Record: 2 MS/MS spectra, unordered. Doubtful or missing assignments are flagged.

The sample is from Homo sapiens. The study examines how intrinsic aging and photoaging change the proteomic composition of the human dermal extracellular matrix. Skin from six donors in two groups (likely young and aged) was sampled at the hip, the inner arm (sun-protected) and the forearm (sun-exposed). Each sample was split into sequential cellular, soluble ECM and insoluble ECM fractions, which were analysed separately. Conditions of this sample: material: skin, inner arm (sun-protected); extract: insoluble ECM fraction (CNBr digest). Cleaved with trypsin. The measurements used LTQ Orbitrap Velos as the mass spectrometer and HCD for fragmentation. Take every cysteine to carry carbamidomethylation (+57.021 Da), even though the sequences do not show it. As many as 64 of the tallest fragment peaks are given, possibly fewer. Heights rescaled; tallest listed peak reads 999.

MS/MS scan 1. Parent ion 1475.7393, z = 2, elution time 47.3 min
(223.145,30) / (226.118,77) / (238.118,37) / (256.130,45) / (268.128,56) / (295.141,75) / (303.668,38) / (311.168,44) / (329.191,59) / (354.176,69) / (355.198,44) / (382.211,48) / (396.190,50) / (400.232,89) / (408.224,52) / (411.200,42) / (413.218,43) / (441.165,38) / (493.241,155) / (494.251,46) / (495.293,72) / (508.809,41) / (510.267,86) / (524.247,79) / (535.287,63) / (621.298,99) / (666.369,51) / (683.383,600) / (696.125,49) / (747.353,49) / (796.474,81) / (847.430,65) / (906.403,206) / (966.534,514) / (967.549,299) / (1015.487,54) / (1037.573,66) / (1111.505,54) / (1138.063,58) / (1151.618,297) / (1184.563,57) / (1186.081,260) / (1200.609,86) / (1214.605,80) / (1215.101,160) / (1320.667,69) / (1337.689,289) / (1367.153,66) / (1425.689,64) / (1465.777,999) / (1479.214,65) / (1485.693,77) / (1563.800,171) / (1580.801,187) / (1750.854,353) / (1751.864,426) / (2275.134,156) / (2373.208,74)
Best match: GPTGPIGPP[+15.9949]GPAGQP[+15.9949]GDKGEGGAP[+15.9949]GLP[+15.9949]GIAGPR (speculative, 35%) / other (fair, 65%)
Labelled peaks: y16 (1465.777), y7 (683.383), y10 (966.534), y19 isotope (1751.864), y19 (1750.854), y13 (1151.618), y15 (1337.689), y26++ (1186.081), y17 (1580.801), y17-NH3 (1563.800), y27++ isotope (1215.101), internal PP[+15.9949]GPAG (493.241), y4 (400.232), b14 (1200.609), y8 (796.474), y27++ (1214.605), internal P[+15.9949]GPAGQ (524.247), internal GPA (226.118), b17 (1485.693), b4-H2O (295.141), y15-NH3 (1320.667), internal PAGQ (354.176), y11 (1037.573), b10 (847.430), internal PIGPP[+15.9949]G (535.287), y3 (329.191), internal GPP[+15.9949] (268.128), y7-NH3 (666.369), internal P[+15.9949]GPAG (396.190), b3 (256.130), internal AP[+15.9949]GL (355.198), b3-H2O (238.118)

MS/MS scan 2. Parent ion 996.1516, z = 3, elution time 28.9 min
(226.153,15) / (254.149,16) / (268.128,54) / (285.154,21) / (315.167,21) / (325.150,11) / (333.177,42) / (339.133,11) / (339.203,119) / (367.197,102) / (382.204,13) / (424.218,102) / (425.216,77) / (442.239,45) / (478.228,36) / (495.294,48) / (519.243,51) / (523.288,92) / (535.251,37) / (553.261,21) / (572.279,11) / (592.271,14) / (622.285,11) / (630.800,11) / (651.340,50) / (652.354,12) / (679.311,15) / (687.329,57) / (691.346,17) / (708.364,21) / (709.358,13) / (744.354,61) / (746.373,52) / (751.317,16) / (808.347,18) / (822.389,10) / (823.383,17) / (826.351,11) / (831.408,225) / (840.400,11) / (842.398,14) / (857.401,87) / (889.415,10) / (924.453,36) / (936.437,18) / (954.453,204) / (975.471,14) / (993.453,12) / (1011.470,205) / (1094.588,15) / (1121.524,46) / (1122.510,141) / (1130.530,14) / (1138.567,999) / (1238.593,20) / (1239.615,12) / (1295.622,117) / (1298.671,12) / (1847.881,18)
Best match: none found